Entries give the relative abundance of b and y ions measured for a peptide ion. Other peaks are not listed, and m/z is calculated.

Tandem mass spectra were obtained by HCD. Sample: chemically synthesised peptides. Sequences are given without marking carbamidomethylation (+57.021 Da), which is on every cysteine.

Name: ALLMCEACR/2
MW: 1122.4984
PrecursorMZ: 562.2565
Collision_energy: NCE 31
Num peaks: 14
175.12 32 y1
185.13 84 b2
298.21 34 b3
335.15 12 y2
348.13 4 y5++
406.19 16 y3
413.65 5 y6++
470.20 2 y7++
535.23 21 y4
695.26 100 y5
718.33 3 b6
789.36 1 b7
826.30 74 y6
939.38 56 y7

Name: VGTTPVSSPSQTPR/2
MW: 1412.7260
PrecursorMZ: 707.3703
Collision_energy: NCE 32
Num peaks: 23
157.10 15 b2
175.12 13 y1
258.14 6 b3
272.17 7 y2
359.19 5 b4
373.22 3 y3
386.70 1 y7++
456.25 2 b5
501.28 1 y4
528.28 30 y10++
578.80 6 y11++
588.31 2 y5
629.33 1 y12++
685.36 34 y6
772.39 25 y7
826.43 1 b9
859.43 56 y8
958.50 15 y9
1041.52 1 b11
1055.55 100 y10
1156.60 3 y11
1257.64 1 y12
1314.66 3 y13

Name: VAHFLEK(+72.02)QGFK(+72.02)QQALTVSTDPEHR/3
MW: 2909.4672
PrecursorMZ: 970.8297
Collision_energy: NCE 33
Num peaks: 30
175.12 15 y1
308.17 18 b3
312.18 21 y2
441.22 2 y3
455.24 11 b4
521.25 6 y9++
538.27 100 y4
568.32 10 b5
577.79 3 y10++
653.30 5 y5
697.37 11 b6
715.38 2 b11++
754.35 6 y6
779.41 3 b12++
841.38 38 y7
878.95 6 b14++
897.48 12 b7
940.45 19 y8
943.47 3 y16++
1025.54 17 b8
1041.50 45 y9
1082.56 12 b9
1154.58 30 y10
1225.62 23 y11
1229.63 22 b10
1353.68 11 y12
1429.75 13 b11
1481.73 6 y13
1557.81 6 b12
1681.85 3 y14

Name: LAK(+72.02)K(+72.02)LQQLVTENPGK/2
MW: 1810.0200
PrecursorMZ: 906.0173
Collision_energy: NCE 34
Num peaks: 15
147.11 33 y1
204.13 17 y2
301.19 100 y3
385.24 66 b3
415.23 40 y4
544.27 8 y5
585.36 23 b4
645.32 51 y6
744.39 23 y7
857.47 18 y8
954.56 9 b7
985.53 11 y9
1113.59 24 y10
1226.67 21 y11
1426.79 16 y12

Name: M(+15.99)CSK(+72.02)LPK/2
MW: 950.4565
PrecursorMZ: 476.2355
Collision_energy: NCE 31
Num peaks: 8
147.11 35 y1
244.17 100 y2
322.70 1 y5++
354.66 1 b5++
357.25 13 y3
402.72 1 y6++
557.37 14 y4
644.40 39 y5